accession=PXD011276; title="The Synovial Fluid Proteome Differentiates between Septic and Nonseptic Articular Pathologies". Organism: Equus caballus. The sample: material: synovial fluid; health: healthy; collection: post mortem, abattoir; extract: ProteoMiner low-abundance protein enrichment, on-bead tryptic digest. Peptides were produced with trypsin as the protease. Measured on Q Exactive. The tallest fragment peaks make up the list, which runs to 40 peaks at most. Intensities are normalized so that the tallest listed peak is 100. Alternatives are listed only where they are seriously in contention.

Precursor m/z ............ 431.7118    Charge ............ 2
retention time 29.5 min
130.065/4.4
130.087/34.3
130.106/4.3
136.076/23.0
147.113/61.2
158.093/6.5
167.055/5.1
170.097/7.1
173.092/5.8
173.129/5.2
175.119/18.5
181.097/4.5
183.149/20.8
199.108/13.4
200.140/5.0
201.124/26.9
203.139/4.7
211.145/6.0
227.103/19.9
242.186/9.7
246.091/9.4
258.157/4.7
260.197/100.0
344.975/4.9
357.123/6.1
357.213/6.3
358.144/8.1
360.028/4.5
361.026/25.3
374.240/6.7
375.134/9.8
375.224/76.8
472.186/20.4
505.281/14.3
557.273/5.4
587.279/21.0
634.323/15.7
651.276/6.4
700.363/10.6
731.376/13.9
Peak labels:
* 147.11 = y(1)
* 260.20 = y(2)
* 374.24 = y(3)
* 505.28 = y(4)
* 634.32 = y(5)
* 731.38 = y(6)
* 358.14 = b(3)
* 130.09 = y(1)-NH3
* 242.19 = y(2)-H2O
* 357.21 = y(3)-NH3
* 357.12 = int EMN-H2O
* 375.13 = int EMN
* 472.19 = int PEMN
Top candidate: MPEMNLK
Conf.: low
Other possibilities: MPEMNIK (low)
These differ only by I and L, which have the same mass.
Measured neutral mass: 861.409 Da